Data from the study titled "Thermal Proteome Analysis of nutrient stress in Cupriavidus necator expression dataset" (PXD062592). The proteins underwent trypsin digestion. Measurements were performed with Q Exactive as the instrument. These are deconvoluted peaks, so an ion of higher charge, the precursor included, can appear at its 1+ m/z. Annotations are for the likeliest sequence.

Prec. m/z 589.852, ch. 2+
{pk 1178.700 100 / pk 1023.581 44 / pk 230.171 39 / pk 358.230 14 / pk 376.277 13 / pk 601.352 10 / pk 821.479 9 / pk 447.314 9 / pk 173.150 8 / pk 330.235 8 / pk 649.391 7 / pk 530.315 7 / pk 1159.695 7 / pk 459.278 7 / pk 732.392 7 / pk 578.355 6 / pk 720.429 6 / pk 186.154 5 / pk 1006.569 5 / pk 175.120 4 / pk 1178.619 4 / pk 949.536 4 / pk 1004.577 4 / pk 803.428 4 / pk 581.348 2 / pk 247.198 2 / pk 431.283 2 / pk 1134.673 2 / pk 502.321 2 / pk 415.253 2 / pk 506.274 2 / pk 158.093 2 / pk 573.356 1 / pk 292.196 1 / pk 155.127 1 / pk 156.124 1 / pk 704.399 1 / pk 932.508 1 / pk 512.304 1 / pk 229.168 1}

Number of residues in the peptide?
7 residues in total.

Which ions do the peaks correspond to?
tag ion (230.171); a1 (330.235); b1 (358.230); y1 (376.277); a2 (431.283); y2 (447.314); b2 (459.278); a3 (502.321); b3-18 (512.304); b3 (530.315); a4 (573.356); y3 (578.355); b4 (601.352); y4 (649.391); a5 (704.399); y5 (720.429); b5 (732.392); b6 (803.428); y6 (821.479); prec (1178.700)

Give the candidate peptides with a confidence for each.
[+229.1629]-QTAAMAK[+229.1629]
Estimated confidence: almost certain

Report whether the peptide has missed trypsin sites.
Zero.

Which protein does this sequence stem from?
Carbamoyl phosphate synthase large chain (carB2, Q0K8Y0), residues 816 to 822.

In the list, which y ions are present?
y1, y2, y3, y4, y5 and y6.